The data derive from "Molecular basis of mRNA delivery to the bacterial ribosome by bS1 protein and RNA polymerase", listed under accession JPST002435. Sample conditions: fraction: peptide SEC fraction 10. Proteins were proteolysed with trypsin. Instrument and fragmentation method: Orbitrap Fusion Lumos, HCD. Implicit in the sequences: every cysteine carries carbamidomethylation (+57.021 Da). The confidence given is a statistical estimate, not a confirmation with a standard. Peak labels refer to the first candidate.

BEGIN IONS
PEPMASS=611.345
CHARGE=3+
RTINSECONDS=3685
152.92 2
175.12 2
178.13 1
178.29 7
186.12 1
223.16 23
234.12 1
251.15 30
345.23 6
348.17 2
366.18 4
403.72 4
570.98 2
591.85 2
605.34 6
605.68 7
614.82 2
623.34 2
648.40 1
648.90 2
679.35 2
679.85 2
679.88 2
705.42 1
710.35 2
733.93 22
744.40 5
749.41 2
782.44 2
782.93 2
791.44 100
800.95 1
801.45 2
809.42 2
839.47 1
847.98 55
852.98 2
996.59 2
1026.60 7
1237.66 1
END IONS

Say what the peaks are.
y1 +R 175.12, y3 +LG 345.23, y9 1026.60, y10++ +R 591.85, y11++ +I 648.40, y12++ +N 705.42, y13++ +G 733.93, y14++ +D 791.44, y15++ +L 847.98, b2 +HL 251.15, b3 +D 366.18, b7++ 403.72, b11++ 623.34, b12++ +L 679.88, b13++ +E 744.40, b14++ +L 800.95, y14-H2O++ 782.44, y14-NH3++ 782.93, y15-NH3++ 839.47, b3-H2O 348.17, b11-NH3++ 614.82, a2 223.16, parent-H2O+++ 605.34, parent-NH3+++ 605.68, y11++ 13C 648.90, b14++ 13C 801.45

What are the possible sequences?
HLDGNIRPQTILELGR, probability 99%

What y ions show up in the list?
y1, y3, y9, y10, y11, y12, y13, y14 and y15.

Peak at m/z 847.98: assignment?
Ion y15++ is the peak at m/z 847.98: the last 15 residues (LDGNIRPQTILELGR), charge 2+.

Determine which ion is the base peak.
The ion y14++ gives the peak at m/z 791.44; it corresponds to the last 14 residues (DGNIRPQTILELGR), charge 2+.